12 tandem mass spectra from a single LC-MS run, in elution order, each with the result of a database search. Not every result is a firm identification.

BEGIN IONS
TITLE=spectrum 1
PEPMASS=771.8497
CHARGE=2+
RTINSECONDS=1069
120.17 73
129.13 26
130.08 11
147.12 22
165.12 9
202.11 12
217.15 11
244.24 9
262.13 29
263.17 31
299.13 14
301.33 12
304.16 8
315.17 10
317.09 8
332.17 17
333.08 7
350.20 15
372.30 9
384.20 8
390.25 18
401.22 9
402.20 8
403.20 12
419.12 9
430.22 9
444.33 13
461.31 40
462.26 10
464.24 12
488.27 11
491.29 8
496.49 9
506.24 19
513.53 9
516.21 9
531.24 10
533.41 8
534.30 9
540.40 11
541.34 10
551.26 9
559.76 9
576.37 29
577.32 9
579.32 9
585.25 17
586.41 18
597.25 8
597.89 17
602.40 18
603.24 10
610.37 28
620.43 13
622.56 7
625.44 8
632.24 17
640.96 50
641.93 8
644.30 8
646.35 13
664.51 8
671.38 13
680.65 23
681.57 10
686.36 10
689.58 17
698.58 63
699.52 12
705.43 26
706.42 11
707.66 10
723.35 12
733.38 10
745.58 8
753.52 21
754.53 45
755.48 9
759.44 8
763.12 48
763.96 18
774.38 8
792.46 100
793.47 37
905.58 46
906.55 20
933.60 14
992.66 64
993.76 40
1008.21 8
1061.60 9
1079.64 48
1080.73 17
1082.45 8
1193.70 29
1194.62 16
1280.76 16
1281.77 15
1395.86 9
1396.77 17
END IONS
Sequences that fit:
- FN[+0.9840]SNSSISEDAKDK	98%
Formula: C63H99N17O28 | Mass error: +0.2 ppm | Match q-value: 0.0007
Peak identities:
- 129.13: y1-H2O
- 147.12: y1
- 244.24: y2-H2O
- 262.13: y2
- 263.17: b2
- 332.17: b3-H2O
- 350.20: b3
- 372.30: y3-H2O
- 390.25: y3
- 444.33: y4-NH3 or y8-H2O++
- 461.31: y4
- 462.26: y4 iso1
- 464.24: b4
- 533.41: b5-H2O
- 534.30: b5-NH3
- 540.40: y10++
- 551.26: b5
- 576.37: y5
- 577.32: y5 iso1
- 610.37: a6
- 640.96: y12++
- 698.58: y13++
- 705.43: y6
- 706.42: y6 iso1
- 733.38: b7-H2O
- 763.12: precursor-H2O++
- 774.38: y7-H2O
- 792.46: y7
- 793.47: y7 iso1
- 905.58: y8
- 906.55: y8 iso1
- 992.66: y9
- 993.76: y9 iso1
- 1061.60: y10-H2O
- 1079.64: y10
- 1080.73: y10 iso1
- 1082.45: b10
- 1193.70: y11
- 1194.62: y11 iso1
- 1280.76: y12
- 1281.77: y12 iso1
- 1396.77: b13

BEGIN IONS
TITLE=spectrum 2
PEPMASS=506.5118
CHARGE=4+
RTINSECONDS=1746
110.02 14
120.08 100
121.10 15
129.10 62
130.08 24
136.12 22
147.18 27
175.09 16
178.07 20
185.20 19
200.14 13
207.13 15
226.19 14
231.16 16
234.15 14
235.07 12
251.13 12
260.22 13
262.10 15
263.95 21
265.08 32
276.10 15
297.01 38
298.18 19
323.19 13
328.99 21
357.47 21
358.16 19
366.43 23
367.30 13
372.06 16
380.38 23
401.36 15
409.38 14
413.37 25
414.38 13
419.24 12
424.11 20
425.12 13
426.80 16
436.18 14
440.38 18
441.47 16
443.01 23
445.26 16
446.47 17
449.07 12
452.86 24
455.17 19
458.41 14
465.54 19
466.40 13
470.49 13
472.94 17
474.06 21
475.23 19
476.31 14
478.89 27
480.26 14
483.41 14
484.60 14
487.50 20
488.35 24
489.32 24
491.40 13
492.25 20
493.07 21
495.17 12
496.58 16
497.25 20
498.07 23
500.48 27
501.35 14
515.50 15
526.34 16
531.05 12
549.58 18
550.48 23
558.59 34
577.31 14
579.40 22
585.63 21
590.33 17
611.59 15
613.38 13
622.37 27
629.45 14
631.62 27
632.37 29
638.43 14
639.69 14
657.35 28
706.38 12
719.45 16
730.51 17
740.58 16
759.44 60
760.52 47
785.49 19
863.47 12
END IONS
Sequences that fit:
- FKHLSFFNNKPNENASK selected as M+1	99%
Formula: C92H136N26O26 | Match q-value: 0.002
Peak identities:
- 110.02: immonium H
- 120.08: immonium F
- 129.10: y1-H2O
- 147.18: y1
- 234.15: y2
- 276.10: b2
- 413.37: b3
- 419.24: y4
- 526.34: b4
- 558.59: y10++
- 613.38: b5
- 759.44: y7

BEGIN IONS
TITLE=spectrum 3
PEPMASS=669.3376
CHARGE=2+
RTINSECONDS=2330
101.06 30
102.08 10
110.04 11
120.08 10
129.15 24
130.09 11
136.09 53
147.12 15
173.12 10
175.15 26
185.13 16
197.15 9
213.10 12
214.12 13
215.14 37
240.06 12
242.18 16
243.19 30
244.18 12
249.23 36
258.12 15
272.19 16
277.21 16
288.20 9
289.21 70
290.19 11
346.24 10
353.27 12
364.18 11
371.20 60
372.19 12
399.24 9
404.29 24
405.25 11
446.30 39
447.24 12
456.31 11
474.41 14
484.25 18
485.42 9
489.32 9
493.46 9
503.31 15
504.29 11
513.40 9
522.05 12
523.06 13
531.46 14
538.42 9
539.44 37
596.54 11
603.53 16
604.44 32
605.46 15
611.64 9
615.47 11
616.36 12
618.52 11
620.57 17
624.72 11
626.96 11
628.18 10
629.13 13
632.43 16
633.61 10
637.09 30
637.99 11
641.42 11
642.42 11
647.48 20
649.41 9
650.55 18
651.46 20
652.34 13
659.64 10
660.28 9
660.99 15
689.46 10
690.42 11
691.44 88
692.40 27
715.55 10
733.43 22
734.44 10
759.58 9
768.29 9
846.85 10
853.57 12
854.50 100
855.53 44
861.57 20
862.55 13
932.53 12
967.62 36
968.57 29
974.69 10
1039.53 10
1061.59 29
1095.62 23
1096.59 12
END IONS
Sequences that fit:
- LEQLYSTVN[+0.9840]NR	90%
- LEQLYSTVNN[+0.9840]R	5%
Same sequence; the site is what is uncertain.
Formula: C57H92N16O21 | Mass error: -1.2 ppm | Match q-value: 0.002
Peak identities, taking the likeliest candidate:
- 136.09: immonium Y
- 175.15: y1
- 215.14: a2
- 243.19: b2
- 272.19: y2-NH3
- 289.21: y2
- 353.27: b3-H2O
- 371.20: b3
- 372.19: b3 iso1
- 404.29: y3
- 484.25: b4 or y8++
- 503.31: y4
- 604.44: y5
- 605.46: y5 iso1
- 647.48: b5
- 691.44: y6
- 692.40: y6 iso1
- 854.50: y7
- 855.53: y7 iso1
- 967.62: y8
- 1095.62: y9
- 1096.59: y9 iso1

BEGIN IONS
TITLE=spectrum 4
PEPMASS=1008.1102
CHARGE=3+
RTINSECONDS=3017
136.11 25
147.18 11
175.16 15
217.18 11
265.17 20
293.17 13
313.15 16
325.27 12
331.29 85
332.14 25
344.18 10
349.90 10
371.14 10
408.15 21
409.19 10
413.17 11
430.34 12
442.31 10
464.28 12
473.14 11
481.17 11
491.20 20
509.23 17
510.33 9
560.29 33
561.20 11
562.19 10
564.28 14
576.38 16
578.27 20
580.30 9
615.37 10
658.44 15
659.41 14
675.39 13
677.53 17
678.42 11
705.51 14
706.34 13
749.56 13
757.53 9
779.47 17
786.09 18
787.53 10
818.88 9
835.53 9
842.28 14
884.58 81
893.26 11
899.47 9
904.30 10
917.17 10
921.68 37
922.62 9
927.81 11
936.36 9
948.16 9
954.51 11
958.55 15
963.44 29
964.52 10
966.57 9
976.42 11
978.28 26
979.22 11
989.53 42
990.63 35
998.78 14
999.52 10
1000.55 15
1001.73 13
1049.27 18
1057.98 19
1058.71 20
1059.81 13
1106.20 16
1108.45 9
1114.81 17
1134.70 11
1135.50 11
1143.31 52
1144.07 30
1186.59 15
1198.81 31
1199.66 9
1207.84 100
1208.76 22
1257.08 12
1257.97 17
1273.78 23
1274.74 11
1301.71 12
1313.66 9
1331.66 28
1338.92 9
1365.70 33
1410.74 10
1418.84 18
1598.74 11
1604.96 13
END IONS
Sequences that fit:
- YEDTVEGLC[+57.0215]LGSVTSHSGESAHENSEAR selected as M+1	99%
Formula: C122H189N37O51S | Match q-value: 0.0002
Peak identities:
- 136.11: immonium Y
- 175.16: y1
- 265.17: a2
- 293.17: b2
- 408.15: b3
- 491.20: b4-H2O
- 509.23: b4
- 576.38: y5
- 705.51: y6
- 749.56: y14++
- 842.28: y7
- 893.26: y17++
- 921.68: y18++
- 978.28: y19++
- 1000.55: y9
- 1057.98: y20++
- 1114.81: y21++
- 1143.31: y22++
- 1186.59: y11
- 1198.81: y23-H2O++
- 1207.84: y23++
- 1257.08: y24++
- 1410.74: y13
- 1598.74: y15

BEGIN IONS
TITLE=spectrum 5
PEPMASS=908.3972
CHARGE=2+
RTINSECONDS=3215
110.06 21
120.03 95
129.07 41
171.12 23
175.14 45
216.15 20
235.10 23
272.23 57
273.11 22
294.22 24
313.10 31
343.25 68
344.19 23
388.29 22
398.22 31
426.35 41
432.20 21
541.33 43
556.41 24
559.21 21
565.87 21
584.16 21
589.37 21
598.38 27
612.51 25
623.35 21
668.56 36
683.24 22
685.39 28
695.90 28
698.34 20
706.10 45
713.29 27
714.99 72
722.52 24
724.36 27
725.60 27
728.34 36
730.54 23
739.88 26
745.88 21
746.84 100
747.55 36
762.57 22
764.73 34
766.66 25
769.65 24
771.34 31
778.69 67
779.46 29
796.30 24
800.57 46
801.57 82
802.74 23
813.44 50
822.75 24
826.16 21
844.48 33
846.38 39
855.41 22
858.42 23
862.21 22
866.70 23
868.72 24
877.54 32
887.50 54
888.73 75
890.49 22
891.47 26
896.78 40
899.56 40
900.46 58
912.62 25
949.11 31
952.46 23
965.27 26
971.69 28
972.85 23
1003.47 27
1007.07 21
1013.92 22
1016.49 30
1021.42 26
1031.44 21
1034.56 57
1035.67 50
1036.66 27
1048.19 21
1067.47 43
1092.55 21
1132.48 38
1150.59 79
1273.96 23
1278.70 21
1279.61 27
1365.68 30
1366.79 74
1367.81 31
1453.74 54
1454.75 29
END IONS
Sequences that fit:
- GGTFSSEDFSDENVAPR selected as M+1	99%
Formula: C76H111N21O31 | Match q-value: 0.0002
Peak identities:
- 120.03: immonium F
- 175.14: y1
- 216.15: b3
- 272.23: y2
- 343.25: y3
- 432.20: b5-H2O
- 556.41: y5
- 685.39: y6
- 800.57: y7 or y14++
- 887.50: y8
- 1016.49: y9-H2O
- 1034.56: y9
- 1278.70: y11
- 1365.68: y12

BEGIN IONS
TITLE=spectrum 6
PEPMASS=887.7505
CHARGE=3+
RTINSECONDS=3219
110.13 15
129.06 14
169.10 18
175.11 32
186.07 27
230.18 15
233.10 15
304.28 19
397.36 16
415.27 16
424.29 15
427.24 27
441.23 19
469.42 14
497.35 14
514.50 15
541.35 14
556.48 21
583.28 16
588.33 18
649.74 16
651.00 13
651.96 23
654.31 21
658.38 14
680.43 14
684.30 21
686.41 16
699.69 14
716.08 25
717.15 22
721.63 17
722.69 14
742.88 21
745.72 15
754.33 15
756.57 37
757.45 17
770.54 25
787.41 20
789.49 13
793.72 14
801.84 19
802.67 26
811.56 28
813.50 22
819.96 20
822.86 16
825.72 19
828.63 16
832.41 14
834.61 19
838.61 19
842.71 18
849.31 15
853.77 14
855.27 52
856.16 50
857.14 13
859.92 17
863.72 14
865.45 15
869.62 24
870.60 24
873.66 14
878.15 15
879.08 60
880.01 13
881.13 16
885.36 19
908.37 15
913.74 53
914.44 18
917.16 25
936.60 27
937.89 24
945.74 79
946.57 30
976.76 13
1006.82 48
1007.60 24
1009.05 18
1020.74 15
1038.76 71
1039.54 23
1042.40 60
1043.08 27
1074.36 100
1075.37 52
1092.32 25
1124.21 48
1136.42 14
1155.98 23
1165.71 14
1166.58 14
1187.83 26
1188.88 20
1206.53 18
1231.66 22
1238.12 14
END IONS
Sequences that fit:
- GQTGAVAWGTETAPSAPADVAEDM[+15.9949]RR selected as M+1	99%
Formula: C110H174N34O41S | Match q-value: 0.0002
Peak identities:
- 169.10: b2-NH3
- 175.11: y1
- 186.07: b2
- 415.27: b5
- 716.08: y13++
- 754.33: b8-NH3
- 801.84: y15++
- 917.16: y17++
- 945.74: y18++
- 1038.76: y19++
- 1074.36: y20++
- 1092.32: b23++
- 1165.71: b24++
- 1187.83: y23++
- 1238.12: y24++

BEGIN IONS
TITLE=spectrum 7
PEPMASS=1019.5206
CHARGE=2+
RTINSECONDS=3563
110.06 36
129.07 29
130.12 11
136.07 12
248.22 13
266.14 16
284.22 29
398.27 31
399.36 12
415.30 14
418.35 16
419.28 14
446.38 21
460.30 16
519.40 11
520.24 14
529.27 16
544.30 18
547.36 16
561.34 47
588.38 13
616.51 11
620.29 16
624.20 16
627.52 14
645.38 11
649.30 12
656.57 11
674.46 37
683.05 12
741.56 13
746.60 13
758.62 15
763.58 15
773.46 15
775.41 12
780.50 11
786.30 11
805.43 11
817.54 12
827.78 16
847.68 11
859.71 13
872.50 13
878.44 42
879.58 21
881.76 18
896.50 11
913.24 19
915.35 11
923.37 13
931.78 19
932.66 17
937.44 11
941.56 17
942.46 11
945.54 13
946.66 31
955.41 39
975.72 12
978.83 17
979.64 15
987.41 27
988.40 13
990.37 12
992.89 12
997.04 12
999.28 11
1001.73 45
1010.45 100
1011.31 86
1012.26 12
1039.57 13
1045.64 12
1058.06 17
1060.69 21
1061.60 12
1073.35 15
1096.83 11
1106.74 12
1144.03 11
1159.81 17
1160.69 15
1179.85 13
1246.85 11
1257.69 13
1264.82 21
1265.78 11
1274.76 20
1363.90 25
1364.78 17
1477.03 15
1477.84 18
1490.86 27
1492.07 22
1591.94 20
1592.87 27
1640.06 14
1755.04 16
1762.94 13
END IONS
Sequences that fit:
- KFGLTSEDVESAVIYNHK selected as M+1	99%
Formula: C91H141N23O30 | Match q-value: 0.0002
Peak identities:
- 110.06: immonium H
- 136.07: immonium Y
- 248.22: a2
- 284.22: y2
- 398.27: y3
- 418.35: a4
- 446.38: b4
- 519.40: a5
- 544.30: y4-NH3
- 547.36: b5
- 561.34: y4
- 616.51: b6-H2O
- 674.46: y5
- 763.58: b7
- 773.46: y6
- 878.44: b8
- 879.58: b8 iso1
- 881.76: y16++
- 931.78: y8
- 955.41: y17++
- 1010.45: precursor-H2O++
- 1060.69: y9
- 1061.60: y9 iso1
- 1106.74: b10
- 1159.81: y10
- 1160.69: y10 iso1
- 1246.85: b12-H2O
- 1257.69: y11-NH3
- 1264.82: b12
- 1265.78: b12 iso1
- 1274.76: y11
- 1363.90: b13
- 1364.78: b13 iso1
- 1477.03: b14
- 1490.86: y13
- 1591.94: y14
- 1640.06: b15

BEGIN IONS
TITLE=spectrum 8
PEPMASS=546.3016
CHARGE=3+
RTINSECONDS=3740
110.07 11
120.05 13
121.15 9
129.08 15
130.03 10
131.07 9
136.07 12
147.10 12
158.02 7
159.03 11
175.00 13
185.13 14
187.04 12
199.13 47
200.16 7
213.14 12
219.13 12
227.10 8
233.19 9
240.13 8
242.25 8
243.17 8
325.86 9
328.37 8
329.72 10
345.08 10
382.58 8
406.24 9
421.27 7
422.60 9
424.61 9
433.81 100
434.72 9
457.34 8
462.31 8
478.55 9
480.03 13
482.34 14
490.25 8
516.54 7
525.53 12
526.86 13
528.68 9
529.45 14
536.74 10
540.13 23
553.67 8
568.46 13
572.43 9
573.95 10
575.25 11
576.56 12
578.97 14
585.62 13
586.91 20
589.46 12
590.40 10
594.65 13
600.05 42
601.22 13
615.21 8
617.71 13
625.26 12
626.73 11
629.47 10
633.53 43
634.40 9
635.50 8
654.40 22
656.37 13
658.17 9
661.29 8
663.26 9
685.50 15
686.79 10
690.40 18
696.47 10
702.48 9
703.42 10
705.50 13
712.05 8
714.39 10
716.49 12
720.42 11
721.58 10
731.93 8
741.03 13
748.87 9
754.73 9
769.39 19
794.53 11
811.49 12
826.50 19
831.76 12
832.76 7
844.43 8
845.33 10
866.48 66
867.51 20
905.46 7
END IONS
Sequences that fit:
- Q[+0.9840]LAASLALGGTAGRHGR	70%
Peak identities:
- 110.07: immonium H
- 175.00: y1
- 243.17: b2
- 406.24: y8++
- 526.86: y11++
- 656.37: b7
- 703.42: b15++
- 731.93: b16++
- 754.73: y16++
- 769.39: b8
- 811.49: y8
- 826.50: b9

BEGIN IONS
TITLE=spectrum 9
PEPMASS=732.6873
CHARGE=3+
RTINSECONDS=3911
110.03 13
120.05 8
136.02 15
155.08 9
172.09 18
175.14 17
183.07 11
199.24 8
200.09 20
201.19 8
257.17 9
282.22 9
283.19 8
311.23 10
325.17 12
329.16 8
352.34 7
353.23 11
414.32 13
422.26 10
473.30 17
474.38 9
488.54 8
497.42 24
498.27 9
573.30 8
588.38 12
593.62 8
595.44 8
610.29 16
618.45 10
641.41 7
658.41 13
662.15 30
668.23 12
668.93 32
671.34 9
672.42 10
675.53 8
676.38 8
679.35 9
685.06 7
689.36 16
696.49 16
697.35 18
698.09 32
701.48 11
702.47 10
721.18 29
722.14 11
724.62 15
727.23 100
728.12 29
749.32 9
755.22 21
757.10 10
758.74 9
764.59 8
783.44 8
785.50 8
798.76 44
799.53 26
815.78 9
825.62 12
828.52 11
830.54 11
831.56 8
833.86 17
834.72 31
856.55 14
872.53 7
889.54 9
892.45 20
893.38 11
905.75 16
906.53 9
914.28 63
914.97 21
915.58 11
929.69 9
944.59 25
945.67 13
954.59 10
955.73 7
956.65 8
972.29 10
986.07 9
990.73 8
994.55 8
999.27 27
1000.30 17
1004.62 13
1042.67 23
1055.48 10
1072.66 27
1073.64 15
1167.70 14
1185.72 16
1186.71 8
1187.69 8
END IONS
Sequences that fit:
- QAGLC[+57.0215]ASN[+0.9840]AHLQNELDNAIR	75%
- QAGLC[+57.0215]ASNAHLQN[+0.9840]ELDNAIR	15%
- QAGLC[+57.0215]ASNAHLQ[+0.9840]NELDNAIR	5%
Same sequence; the site is what is uncertain.
Peak identities, taking the likeliest candidate:
- 110.03: immonium H
- 172.09: a2
- 175.14: y1
- 183.07: b2-NH3
- 200.09: b2
- 257.17: b3
- 352.34: b4-H2O
- 353.23: b4-NH3
- 473.30: y4
- 573.30: a6
- 588.38: y5
- 593.62: y10++
- 662.15: y11++
- 671.34: b7-NH3
- 697.35: y12++
- 701.48: y6
- 798.76: y14++
- 830.54: y7
- 831.56: y7 iso1
- 833.86: y15++
- 914.28: y16++
- 944.59: y8
- 945.67: y8 iso1
- 999.27: y18++
- 1072.66: y9
- 1073.64: y9 iso1
- 1185.72: y10
- 1186.71: y10 iso1

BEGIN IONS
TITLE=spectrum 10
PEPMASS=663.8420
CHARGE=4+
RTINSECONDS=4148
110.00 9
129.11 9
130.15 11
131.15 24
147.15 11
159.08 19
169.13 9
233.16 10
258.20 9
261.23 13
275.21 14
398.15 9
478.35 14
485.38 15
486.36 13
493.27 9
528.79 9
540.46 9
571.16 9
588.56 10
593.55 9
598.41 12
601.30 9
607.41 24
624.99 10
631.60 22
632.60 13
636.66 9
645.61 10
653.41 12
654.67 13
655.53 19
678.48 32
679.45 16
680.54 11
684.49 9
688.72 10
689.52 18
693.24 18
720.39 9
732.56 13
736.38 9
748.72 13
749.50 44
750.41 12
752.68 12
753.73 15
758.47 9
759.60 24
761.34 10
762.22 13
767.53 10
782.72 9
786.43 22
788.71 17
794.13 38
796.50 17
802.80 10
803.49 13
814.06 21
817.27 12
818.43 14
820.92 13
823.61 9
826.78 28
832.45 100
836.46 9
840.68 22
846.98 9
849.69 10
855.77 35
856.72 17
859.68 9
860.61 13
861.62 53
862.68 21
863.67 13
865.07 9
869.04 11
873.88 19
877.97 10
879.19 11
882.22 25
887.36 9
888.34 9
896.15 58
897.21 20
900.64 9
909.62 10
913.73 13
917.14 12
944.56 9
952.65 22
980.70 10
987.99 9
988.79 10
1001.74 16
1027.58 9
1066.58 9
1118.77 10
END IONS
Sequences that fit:
- ASN[+0.9840]DRLQIQLQHEQQLAANFAQK	65%
- ASNDRLQ[+0.9840]IQLQHEQQLAANFAQK	20%
Same sequence; the site is what is uncertain.
Peak identities, taking the likeliest candidate:
- 130.15: y1-NH3
- 131.15: a2
- 147.15: y1
- 159.08: b2
- 258.20: y2-NH3
- 275.21: y2
- 493.27: y4
- 607.41: y5
- 678.48: y6
- 679.45: y6 iso1
- 749.50: y7
- 750.41: y7 iso1
- 786.43: b7
- 794.13: y20+++
- 896.15: b15++
- 952.65: b16++
- 987.99: b17++
- 1027.58: b9
- 1118.77: y10

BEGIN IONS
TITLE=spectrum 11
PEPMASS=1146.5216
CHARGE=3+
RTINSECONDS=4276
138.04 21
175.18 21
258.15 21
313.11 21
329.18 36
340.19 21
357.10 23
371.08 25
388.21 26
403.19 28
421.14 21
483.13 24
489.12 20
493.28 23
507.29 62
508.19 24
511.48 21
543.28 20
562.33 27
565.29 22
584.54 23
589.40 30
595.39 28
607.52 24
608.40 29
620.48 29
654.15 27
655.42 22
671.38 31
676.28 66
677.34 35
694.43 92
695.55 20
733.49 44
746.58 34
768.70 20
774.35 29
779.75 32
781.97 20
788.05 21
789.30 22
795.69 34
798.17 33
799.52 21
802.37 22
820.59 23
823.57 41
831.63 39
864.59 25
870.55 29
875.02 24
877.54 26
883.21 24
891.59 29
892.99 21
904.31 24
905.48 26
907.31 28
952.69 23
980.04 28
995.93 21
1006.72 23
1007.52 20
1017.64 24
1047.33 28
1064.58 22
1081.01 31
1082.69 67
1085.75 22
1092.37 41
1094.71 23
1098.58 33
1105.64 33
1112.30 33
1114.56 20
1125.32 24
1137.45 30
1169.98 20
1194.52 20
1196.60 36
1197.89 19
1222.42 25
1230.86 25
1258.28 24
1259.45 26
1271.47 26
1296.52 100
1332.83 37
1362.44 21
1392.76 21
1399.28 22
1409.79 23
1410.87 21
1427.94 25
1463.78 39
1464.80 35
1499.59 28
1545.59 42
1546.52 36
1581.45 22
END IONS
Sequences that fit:
- SPEGHSVPIC[+57.0215]QNNATAFYNQENNMLIC[+57.0215]EAK selected as M+1	95%
Formula: C144H222N42O50S3 | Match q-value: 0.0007
Peak identities:
- 507.29: y4
- 508.19: y4 iso1
- 595.39: b6
- 620.48: y5
- 654.15: b12++
- 694.43: b7
- 695.55: b7 iso1
- 733.49: y6
- 746.58: b14++
- 788.05: b15-H2O++
- 823.57: b16-H2O++
- 864.59: y7
- 1064.58: b10
- 1258.28: y21-H2O++
- 1392.76: a13
- 1463.78: y12
- 1464.80: y12 iso1
- 1545.59: b27++

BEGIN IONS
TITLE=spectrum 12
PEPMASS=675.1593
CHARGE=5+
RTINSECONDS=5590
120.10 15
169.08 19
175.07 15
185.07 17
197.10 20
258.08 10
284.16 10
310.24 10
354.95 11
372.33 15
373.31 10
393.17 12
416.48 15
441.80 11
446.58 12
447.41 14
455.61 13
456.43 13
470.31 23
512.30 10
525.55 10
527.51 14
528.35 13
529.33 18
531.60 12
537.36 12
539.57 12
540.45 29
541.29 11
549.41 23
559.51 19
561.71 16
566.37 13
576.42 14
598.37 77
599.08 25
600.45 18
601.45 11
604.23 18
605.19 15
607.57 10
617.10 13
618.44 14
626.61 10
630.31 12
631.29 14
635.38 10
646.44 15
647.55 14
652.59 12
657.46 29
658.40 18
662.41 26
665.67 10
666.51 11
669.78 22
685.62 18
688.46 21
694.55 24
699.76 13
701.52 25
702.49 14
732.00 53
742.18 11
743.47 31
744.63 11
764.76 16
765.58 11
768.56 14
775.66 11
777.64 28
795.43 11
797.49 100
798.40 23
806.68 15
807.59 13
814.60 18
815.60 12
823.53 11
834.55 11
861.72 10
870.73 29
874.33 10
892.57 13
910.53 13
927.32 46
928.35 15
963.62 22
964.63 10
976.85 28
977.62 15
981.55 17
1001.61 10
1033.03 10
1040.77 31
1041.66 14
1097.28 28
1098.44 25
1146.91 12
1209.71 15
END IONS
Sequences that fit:
- LAHAFPADSAPVLQVLQELHDSRDLELQTR selected as M+2	98%
Formula: C148H237N43O47 | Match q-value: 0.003
Peak identities:
- 120.10: immonium F
- 175.07: y1
- 185.07: b2
- 393.17: b4
- 646.44: y5
- 732.00: y18+++
- 797.49: y20+++
- 823.53: b8
- 874.33: y7
- 910.53: b9
- 927.32: y15++
- 976.85: y16++
- 981.55: b10
- 1040.77: y17++
- 1097.28: y18++
- 1146.91: y19++

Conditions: The sample was sourced from Toxoplasma gondii. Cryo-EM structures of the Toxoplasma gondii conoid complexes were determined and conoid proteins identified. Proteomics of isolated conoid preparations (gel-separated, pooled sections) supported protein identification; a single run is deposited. Isolated conoid preparation run on 12% Bis-Tris SDS-PAGE, lanes cut into three sections and pooled, in-gel trypsin digestion; 2 h gradient on C18 CSH nanocolumn, Orbitrap Eclipse OT-IT-HCD. The sample was digested using trypsin. The peptides were measured on Orbitrap Eclipse. Low-resolution MS/MS; allow 0.5 m/z on fragment masses.